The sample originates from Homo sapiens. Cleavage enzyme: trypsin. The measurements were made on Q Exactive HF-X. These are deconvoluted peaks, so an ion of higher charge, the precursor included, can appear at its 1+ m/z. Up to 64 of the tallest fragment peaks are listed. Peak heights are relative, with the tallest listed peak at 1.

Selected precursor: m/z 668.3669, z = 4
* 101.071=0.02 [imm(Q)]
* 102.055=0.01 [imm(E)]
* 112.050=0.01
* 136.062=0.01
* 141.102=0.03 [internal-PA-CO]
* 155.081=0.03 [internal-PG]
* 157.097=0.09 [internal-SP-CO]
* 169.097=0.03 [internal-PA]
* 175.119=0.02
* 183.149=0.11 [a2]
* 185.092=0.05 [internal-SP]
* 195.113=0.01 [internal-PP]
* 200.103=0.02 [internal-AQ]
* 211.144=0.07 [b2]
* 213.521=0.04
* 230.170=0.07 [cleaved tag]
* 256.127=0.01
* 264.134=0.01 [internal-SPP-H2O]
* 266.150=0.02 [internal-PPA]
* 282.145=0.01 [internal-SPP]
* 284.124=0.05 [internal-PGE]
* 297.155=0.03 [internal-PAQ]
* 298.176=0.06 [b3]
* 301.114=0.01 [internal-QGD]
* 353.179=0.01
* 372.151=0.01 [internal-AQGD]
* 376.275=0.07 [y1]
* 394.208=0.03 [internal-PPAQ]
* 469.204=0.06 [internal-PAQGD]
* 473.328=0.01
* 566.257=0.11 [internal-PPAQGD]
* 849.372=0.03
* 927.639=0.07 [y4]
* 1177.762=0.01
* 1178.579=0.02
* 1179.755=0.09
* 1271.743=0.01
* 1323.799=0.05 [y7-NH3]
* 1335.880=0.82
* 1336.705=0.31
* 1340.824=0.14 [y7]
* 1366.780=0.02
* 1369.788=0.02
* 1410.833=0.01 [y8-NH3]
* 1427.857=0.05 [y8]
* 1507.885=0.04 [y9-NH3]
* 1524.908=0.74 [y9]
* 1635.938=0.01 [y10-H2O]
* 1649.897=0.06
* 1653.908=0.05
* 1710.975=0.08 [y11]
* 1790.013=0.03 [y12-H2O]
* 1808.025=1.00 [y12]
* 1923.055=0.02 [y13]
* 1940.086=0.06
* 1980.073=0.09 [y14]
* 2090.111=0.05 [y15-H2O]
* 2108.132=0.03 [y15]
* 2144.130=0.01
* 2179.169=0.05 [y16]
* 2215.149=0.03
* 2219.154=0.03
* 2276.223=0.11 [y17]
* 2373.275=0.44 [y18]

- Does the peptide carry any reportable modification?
  Yes, it has carbamidomethylation on C16, a TMT 6/10/11-plex tag on K20 and a TMT 6/10/11-plex tag on K21.

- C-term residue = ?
  It is lysine (K).

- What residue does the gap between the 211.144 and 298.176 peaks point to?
  The residue mass of serine (S) is 87.032, which matches the gap of 87.032.

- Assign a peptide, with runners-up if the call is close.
  PLSPPAQGDPGEPSPC(+57.02)RPPK(+229.16)K(+229.16), near certain

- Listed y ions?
  y1, y4, y7, y8, y9, y11, y12, y13, y14, y15, y16, y17 and y18.

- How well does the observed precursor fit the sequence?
  Computed m/z 668.3664, giving +0.7 ppm error.

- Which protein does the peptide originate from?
  Beta/gamma crystallin domain-containing protein 1 (CRYBG1, Q9Y4K1), residues 2 to 22.